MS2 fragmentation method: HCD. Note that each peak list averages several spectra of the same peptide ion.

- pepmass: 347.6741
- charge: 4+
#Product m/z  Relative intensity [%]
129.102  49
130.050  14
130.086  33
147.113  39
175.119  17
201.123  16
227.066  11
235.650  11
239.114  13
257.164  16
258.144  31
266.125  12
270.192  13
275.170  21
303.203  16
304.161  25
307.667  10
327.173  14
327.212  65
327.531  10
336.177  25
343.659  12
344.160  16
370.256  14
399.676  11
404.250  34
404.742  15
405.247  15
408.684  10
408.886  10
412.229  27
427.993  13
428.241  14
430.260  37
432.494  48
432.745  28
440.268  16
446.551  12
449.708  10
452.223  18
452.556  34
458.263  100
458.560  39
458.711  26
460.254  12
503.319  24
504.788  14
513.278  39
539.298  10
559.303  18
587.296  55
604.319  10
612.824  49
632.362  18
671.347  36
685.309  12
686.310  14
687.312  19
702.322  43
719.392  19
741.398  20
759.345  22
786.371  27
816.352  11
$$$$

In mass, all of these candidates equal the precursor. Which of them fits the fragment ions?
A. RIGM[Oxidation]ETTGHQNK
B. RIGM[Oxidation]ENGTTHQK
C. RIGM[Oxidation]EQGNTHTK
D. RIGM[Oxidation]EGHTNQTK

Answer: B

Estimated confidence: very high
Fragment ions:
129.102  y1-H2O
130.086  y1-NH3
147.113  y1
257.164  y2-H2O
258.144  y2-NH3
266.125  y9 4+
270.192  b2
275.170  y2
307.667  y5 2+
327.173  y6-H2O 2+
327.212  b3
336.177  y6 2+
412.229  y3
513.278  y4
539.298  b5-CH4SO
671.347  y6